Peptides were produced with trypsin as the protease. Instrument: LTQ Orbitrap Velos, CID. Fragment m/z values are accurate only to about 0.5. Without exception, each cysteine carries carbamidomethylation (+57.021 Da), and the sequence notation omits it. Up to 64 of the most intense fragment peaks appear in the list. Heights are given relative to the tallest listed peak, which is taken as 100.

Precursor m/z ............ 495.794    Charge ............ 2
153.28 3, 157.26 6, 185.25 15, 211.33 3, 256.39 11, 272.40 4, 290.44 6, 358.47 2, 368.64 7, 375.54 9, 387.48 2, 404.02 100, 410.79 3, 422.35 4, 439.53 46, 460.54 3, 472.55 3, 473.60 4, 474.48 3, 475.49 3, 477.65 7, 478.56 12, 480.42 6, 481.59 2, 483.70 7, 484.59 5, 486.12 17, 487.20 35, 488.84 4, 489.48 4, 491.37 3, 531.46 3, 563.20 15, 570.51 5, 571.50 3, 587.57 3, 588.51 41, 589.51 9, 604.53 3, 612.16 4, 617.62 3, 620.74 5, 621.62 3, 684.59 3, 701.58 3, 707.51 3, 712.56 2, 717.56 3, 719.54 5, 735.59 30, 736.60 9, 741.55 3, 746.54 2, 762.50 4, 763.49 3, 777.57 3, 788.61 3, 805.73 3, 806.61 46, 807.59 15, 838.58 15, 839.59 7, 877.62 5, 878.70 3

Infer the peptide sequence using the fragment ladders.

With a charge of 2+, the precursor at m/z 495.794 amounts to 989.573 Da as a neutral molecule.

With water plus a proton (19.018) as the starting point, the y ladder from the C-terminus reads:
y 153.28: +134.26 = a gap (residues unknown)
y 290.44: +137.16 = H
y 531.46: +241.02 = maybe K/Q + L/I; order not shown
y 588.51: +57.05 = G
y 735.59: +147.08 = F
y 806.61: +71.02 = A
y 877.62: +71.01 = A
Subtracting the last y ion from MH+: 112.96 = L/I

b fragments, read from the N-terminus, starting with one proton (1.007):
b2 185.25: +184.24 = maybe A + L/I, or P + S; order not shown
b3 256.39: +71.14 = A
b5 460.54: +204.15 = maybe F + G, or G + M(+15.99); order not shown
b7 701.58: +241.04 = maybe K/Q + L/I; order not shown
b8 838.58: +137.00 = H
Remaining mass between the last b ion and MH+ - H2O: 133.99 = a gap (residues unknown)

Reading, N- to C-terminus: LAAFG<241.04>H<134.26> (unresolved stretches are given as masses). L stands for leucine or isoleucine, which have the same mass.

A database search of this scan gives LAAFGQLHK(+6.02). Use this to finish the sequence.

241.04 Da is QL, whose residues add up to 241.143.
134.26 Da is K(+6.02), whose residues add up to 134.115.
Total: 989.575 Da calculated, 989.573 Da from the precursor.

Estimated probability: 0.99
Interpreted peaks: y1 (153.28), a2 (157.26), b2 (185.25), b3 (256.39), y2-H2O (272.40), y2 (290.44), y7 2+ (404.02), y8 2+ (439.53), b5 (460.54), prec-H2O 2+ (487.20), y4 (531.46), y5 (588.51), y5 isotope (589.51), b7-NH3 (684.59), b7 (701.58), y6-H2O (717.56), y6 (735.59), y6 isotope (736.60), y7-H2O (788.61), y7 (806.61), y7 isotope (807.59), b8 (838.58), b8 isotope (839.59), y8 (877.62), y8 isotope (878.70)